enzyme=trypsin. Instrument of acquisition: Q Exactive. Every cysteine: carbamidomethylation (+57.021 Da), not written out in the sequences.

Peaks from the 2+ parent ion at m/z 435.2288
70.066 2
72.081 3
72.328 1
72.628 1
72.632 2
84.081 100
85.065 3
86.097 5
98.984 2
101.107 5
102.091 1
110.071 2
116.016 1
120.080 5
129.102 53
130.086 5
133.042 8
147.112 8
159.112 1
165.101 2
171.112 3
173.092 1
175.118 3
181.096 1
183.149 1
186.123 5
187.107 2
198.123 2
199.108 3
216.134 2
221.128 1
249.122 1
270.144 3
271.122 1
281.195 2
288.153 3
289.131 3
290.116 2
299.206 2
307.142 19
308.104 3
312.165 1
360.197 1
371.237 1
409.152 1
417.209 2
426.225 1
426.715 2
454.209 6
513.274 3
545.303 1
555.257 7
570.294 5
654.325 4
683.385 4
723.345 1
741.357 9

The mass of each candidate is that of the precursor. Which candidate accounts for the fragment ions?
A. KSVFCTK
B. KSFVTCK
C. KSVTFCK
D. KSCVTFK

C

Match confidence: 99%
Interpreted peaks:
* 72.081 = imm. V
* 84.081 = imm. K-NH3
* 101.107 = a1
* 120.080 = imm. F
* 129.102 = y1-H2O
* 130.086 = y1-NH3
* 133.042 = imm. C(cam)
* 147.112 = y1
* 198.123 = b2-H2O
* 199.108 = b2-NH3
* 216.134 = b2
* 270.144 = int(SVT-H2O)
* 288.153 = int(SVT)
* 289.131 = y2-H2O
* 290.116 = y2-NH3
* 307.142 = y2
* 409.152 = int(TFC)
* 426.225 = parent-H2O^2
* 426.715 = parent-NH3^2
* 454.209 = y3
* 545.303 = b5-H2O
* 555.257 = y4
* 654.325 = y5
* 723.345 = b6
* 741.357 = y6
Apparently also in the isolation window: GKLGPSPGR (2+, m/z 434.75): y1 175.118, b2 186.123, b3 299.206, y5 513.274, y6 570.294, y7 683.385